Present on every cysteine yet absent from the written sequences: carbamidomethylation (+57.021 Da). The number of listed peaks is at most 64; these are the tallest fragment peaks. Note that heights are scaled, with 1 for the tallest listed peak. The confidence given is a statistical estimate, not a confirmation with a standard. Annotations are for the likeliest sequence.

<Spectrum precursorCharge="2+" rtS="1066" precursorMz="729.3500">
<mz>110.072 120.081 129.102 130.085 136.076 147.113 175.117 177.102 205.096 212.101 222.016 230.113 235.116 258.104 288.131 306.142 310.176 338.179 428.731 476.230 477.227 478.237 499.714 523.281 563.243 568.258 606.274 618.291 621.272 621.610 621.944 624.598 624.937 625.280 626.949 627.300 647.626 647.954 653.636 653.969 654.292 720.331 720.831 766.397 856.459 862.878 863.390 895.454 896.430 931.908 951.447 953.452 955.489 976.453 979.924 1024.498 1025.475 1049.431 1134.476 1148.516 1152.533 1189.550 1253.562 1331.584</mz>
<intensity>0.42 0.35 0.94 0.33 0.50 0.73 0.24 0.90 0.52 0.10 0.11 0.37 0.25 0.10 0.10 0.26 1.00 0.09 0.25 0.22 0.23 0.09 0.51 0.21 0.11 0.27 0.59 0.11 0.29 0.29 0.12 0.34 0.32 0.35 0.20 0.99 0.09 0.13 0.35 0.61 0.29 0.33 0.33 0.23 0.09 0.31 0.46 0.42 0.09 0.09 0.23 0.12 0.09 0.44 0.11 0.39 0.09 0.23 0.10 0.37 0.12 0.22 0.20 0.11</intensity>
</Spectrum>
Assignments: y1 147.113, y2 310.176, y4 523.281, y6 766.397, y7 895.454, y8 1024.498, y9 1152.533, y10^2 627.300, b2 205.096, b3 306.142, b5 563.243, b9 1049.431, b10 1148.516, y1-H2O 129.102, y1-NH3 130.085, y9-NH3^2 568.258, y10-H2O^2 618.291, b3-H2O 288.131, a2 177.102, p-H2O^2 720.331, p-NH3^2 720.831, int TQ-H2O 212.101, int TQ 230.113, Imm-F 120.081, Imm-Y 136.076
Assignment: GFTQEEKDNVYK (0.99)
Modifications: none
Chemical formula: C64H96N16O23
Calculated mass: 1456.6834 Da
Precursor error: +1.4 ppm
Share of listed intensity explained: 53%
Bonds covered: 9 of 11
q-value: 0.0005
Protein: Myosin heavy chain, muscle (PSYICH_LOCUS1747, A0A9P0CBR1)
Residues: 339-350
Species: Psylliodes chrysocephalus
Neutral mass: 1456.685 Da

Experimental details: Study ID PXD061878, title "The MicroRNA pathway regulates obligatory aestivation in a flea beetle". Sample source (organism): Psylliodes chrysocephalus. Conditions of this sample: material: whole body, adult females (pool of 4). The proteins underwent trypsin digestion. Spectra from Q Exactive, fragmentation method HCD.